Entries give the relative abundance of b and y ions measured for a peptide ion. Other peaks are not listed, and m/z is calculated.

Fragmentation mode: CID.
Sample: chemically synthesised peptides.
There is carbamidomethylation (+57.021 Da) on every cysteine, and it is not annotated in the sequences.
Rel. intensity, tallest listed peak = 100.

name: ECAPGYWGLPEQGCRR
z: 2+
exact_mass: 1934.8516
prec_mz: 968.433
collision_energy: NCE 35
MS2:
903.912 / 100 "y15^2",
788.378 / 38 "y13^2",
823.896 / 16 "y14^2",
676.331 / 10 "y5",
902.426 / 6 "y7",
1034.440 / 6 "b9",
711.341 / 4 "y11^2",
739.852 / 4 "y12^2",
864.334 / 4 "b7",
921.356 / 4 "b8",
1260.535 / 4 "b11",
1761.747 / 4 "b15",
536.769 / 2 "y9^2",
629.809 / 2 "y10^2",
1072.532 / 2 "y9"

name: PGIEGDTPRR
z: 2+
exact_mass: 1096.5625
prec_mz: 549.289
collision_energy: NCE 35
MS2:
529.320 / 100 "y4",
569.257 / 97 "b6",
397.208 / 15 "b4",
701.369 / 14 "y6",
923.458 / 14 "b9",
175.119 / 12 "y1",
351.188 / 9 "y6^2",
428.273 / 9 "y3",
472.251 / 9 "y8^2",
500.762 / 8 "y9^2",
268.166 / 6 "b3",
415.709 / 4 "y7^2",
454.230 / 4 "b5",
331.220 / 2 "y2",
462.233 / 2 "b9^2",
644.347 / 2 "y5",
670.304 / 2 "b7",
830.411 / 2 "y7"

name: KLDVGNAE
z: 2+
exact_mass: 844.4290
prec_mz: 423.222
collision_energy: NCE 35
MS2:
698.383 / 100 "b7",
456.282 / 50 "b4",
148.060 / 46 "y1",
627.346 / 42 "b6",
219.098 / 33 "y2",
357.213 / 33 "b3",
390.162 / 33 "y4",
349.695 / 21 "b7^2",
489.230 / 17 "y5",
604.257 / 17 "y6",
242.186 / 12 "b2",
333.140 / 4 "y3",
513.303 / 4 "b5"

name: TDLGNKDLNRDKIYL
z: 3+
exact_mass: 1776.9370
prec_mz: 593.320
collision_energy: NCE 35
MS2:
724.896 / 100 "y12^2",
517.803 / 86 "y8^2",
781.438 / 78 "y13^2",
742.397 / 61 "b13^2",
744.352 / 35 "b7",
685.855 / 29 "b12^2",
823.928 / 29 "b14^2",
295.165 / 20 "y2",
696.386 / 12 "y11^2",
217.082 / 10 "b2",
575.317 / 8 "y9^2",
536.344 / 6 "y4",
639.364 / 6 "y10^2",
838.952 / 6 "y14^2",
461.261 / 4 "y7^2",
564.294 / 4 "b10^2",
621.807 / 4 "b11^2",
330.166 / 2 "b3",
486.243 / 2 "b9^2",
501.230 / 2 "b5",
651.371 / 2 "y5"